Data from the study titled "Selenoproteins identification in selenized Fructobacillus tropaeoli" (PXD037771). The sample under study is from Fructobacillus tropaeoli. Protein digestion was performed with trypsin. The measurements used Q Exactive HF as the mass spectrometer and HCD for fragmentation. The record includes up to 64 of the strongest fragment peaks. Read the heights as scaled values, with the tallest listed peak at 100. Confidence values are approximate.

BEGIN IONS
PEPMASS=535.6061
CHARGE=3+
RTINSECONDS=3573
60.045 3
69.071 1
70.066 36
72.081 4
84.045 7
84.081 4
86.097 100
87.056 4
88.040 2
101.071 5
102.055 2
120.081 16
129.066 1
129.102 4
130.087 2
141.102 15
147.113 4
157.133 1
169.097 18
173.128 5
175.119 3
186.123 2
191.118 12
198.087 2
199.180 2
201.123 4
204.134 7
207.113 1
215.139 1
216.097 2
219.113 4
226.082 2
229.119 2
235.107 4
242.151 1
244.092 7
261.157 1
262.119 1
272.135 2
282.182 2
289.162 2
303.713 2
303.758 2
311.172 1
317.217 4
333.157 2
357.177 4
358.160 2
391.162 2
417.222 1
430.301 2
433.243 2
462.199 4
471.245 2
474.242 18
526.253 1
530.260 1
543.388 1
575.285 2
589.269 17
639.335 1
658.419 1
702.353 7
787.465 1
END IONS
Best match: AFNELQSLLDGQNR (99%)
Mods: none | Chemical formula: C68H109N21O24 | Calculated mass: 1603.7954 Da | Bonds covered: 10 of 13 | From protein: Beta sliding clamp (dnaN, A0A3F3HG34) | Residues: 206-219 | Organism: Fructobacillus tropaeoli | Neutral mass: 1603.796 Da | Order not fixed by the main ion series: A1-F2, Q6-L8
Ion assignments:
60.045	imm S
84.045	imm E-H2O
86.097	imm L/I
87.056	imm N
88.040	imm D
101.071	imm Q
102.055	imm E
120.081	imm F
173.128	internal SL-CO
175.119	y1+
191.118	a2+
198.087	internal QS-H2O
201.123	internal SL
216.097	internal QS
219.113	b2+
226.082	internal NE-H2O
229.119	internal LD
242.151	internal LQ
244.092	internal NE
262.119	internal FN
272.135	y2-NH3+
289.162	y2+
333.157	b3+
357.177	internal NEL
391.162	internal FNE
417.222	y3+
462.199	b4+
474.242	y4+
575.285	b5+
589.269	y5+
702.353	y6+